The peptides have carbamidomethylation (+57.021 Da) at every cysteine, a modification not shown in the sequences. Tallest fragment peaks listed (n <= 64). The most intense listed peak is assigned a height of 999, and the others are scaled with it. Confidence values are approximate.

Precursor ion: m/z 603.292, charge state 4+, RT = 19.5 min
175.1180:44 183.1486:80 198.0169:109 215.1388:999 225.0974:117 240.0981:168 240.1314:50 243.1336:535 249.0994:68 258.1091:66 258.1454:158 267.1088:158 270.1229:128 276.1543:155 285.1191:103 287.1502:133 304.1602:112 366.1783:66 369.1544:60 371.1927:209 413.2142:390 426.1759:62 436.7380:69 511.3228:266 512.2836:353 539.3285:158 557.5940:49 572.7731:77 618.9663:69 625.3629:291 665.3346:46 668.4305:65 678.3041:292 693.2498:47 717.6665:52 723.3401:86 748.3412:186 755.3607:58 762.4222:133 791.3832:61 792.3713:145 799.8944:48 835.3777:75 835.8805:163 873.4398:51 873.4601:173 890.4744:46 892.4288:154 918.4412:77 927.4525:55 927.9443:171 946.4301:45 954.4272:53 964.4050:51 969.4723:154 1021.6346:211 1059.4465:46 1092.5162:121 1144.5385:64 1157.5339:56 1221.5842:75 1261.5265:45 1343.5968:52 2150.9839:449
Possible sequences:
1. LEQWALSHSHESDQHLVHEK (99%)
PTMs: none
Elemental formula: C105H156N32O34
Share of listed intensity explained: 56%
Cleavages seen: 13 of 19
Protein's organism: Sordaria macrospora
Residues the ladder does not order: L1-E2, A5-L6, S7-H8, S9-H10, E11-D13
Peak labels:
  215.1388 a(2)
  225.0974 int SH
  240.0981 int EQ-H2O
  243.1336 b(2)
  249.0994 int HE-H2O
  258.1091 int EQ
  258.1454 y(2)-H2O
  267.1088 int HE
  276.1543 y(2)
  366.1783 int VHE
  371.1927 b(3)
  413.2142 y(3)
  436.7380 y(7)-H2O^2+
  512.2836 y(4)
  625.3629 y(5)
  723.3401 y(12)^2+
  755.3607 b(19)^3+
  762.4222 y(6)
  835.3777 y(14)^2+
  873.4601 y(7)-NH3
  890.4744 y(7)
  918.4412 y(16)-H2O^2+
  927.4525 y(16)^2+
  1221.5842 y(10)
  2150.9839 y(18)-NH3

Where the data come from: Derived from Sordaria macrospora. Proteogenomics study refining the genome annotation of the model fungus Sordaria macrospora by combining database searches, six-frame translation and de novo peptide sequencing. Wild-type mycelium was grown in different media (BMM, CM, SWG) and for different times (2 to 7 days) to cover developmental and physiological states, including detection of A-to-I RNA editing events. Recorded for this sample: strain: R19027 (wild type); genotype: wild type; genome: PRJNA391581; material: mycelium; time: 7 days; medium: BMM liquid medium; method: trypsin digestion, pH 8. Cleavage enzyme: trypsin.